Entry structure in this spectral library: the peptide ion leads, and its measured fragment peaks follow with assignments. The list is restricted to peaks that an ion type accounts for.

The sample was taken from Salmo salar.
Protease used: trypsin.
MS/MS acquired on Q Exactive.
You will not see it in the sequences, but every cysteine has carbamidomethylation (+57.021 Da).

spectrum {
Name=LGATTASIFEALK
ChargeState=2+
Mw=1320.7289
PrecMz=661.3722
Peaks
[171.113]=100 (b2)
[230.114]=18 (int(GAT))
[242.150]=33 (b3)
[260.197]=22 (y2)
[277.118]=19 (int(FE))
[325.186]=19 (b4-H2O)
[331.234]=40 (y3)
[348.155]=39 (int(FEA))
[426.236]=9 (b5-H2O)
[460.277]=23 (y4)
[477.236]=10 (int(SIFE))
[607.344]=53 (y5)
[720.434]=27 (y6)
[807.460]=69 (y7)
[878.499]=71 (y8)
[979.545]=62 (y9)
[1062.578]=5 (y10-H2O)
[1080.594]=25 (y10)
[1151.622]=7 (y11)
[1190.640]=3 (y12-H2O)
[1208.650]=20 (y12)
}
Confidence: secure, 99%

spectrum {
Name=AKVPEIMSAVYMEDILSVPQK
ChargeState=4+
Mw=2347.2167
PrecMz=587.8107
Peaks
[200.139]=9 (b2)
[258.144]=14 (y2-NH3)
[299.208]=5 (b3)
[334.176]=3 (int(AVY))
[340.187]=13 (int(PEI))
[372.224]=100 (y3)
[376.117]=11 (int(MED))
[471.292]=11 (y4)
[505.266]=3 (b10-NH3++)
[525.302]=4 (b5)
[558.326]=30 (y5)
[638.386]=14 (b6)
[671.406]=25 (y6)
[711.377]=3 (y12++)
[769.424]=4 (b7)
[856.459]=3 (b8)
[899.523]=4 (y8)
[927.505]=10 (b9)
[1026.566]=11 (b10)
}
Confidence: secure, 99%